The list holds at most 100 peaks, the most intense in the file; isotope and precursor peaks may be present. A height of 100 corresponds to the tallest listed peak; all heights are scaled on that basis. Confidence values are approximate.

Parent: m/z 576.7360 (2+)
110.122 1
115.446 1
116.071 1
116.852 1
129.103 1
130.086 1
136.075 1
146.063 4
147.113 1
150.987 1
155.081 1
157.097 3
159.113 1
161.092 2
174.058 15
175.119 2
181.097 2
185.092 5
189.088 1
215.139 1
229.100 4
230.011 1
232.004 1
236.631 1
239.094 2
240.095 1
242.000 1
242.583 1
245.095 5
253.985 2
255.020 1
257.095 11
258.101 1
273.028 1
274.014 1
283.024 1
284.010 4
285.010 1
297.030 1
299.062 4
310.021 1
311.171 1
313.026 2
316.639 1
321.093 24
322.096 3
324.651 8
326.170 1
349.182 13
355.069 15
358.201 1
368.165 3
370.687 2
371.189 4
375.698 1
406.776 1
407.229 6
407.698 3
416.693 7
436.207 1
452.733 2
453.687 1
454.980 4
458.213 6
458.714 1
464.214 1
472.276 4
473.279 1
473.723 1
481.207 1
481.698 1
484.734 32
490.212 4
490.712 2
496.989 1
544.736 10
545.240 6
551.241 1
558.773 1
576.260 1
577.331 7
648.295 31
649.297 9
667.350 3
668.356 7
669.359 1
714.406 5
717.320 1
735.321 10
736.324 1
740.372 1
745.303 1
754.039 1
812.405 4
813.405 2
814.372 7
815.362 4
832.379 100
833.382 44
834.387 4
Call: [+42.0106]-MM[+15.9949]PSPSDSSR
Estimated probability: 0.99
Lower-ranked matches: n/a
Monoisotopic mass: 1151.4587 Da; Precursor error: -1.1 ppm; Intensity explained: 68%; Backbone bonds with an ion: 8 of 9; Protein's organism: Homo sapiens; Precursor neutral mass: 1151.457 Da
Matched peaks: 832.379 -> y8 | 833.382 -> y8 iso1 | 648.295 -> y6 | 321.093 -> b2 | 174.058 -> b1 | 349.182 -> y3 | 257.095 -> b2-CH4SO | 735.321 -> y7 | 544.736 -> prec-CH4SO^2+ | 649.297 -> y6 iso1 | 324.651 -> y6^2+ | 814.372 -> y8-H2O | 416.693 -> y8^2+ | 545.240 -> prec-CH4SO^2+ iso1 | 458.213 -> y9-CH4SO^2+ | 185.092 -> int PS | 245.095 -> int M[+15.9949]P | 490.212 -> y9^2+ | 834.387 -> y8 iso2 | 146.063 -> a1 | 157.097 -> int PS-CO | 322.096 -> b2 iso1 | 368.165 -> y7^2+ | 175.119 -> y1 | 490.712 -> y9^2+ iso1 | 551.241 -> y5 | 464.214 -> y4 | 717.320 -> y7-H2O | 736.324 -> y7 iso1 | 481.698 -> y9-NH3^2+ | 258.101 -> b2-CH4SO iso1 | 481.207 -> y9-H2O^2+ | 458.714 -> y9-CH4SO^2+ iso1

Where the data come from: Organism: Homo sapiens. The proteins were cleaved with trypsin. Fragmentation | HCD.